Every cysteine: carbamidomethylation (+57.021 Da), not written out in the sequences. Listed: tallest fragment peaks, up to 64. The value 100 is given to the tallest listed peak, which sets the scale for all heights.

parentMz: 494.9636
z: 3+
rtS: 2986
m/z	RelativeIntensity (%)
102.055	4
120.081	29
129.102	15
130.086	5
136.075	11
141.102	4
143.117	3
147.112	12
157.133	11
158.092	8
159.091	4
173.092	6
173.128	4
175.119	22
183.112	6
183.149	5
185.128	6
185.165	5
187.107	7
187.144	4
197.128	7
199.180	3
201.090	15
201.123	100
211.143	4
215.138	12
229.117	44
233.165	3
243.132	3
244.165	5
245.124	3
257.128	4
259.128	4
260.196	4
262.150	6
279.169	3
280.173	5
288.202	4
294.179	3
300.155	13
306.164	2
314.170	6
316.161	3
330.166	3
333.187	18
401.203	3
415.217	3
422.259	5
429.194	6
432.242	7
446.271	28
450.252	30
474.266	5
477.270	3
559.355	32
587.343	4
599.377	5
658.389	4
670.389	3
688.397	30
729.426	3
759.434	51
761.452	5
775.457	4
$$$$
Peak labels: no assignments
Candidate: none found

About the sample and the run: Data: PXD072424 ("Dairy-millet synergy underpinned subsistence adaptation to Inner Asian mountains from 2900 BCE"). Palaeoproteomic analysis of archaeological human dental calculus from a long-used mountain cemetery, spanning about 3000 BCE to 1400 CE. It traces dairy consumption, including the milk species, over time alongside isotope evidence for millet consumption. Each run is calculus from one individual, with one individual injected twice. Recorded for this sample: organism: Homo sapiens; material: dental calculus; extract: EDTA demineralization, FASP tryptic digest. The proteins were cleaved with trypsin. Spectra from Q Exactive HF.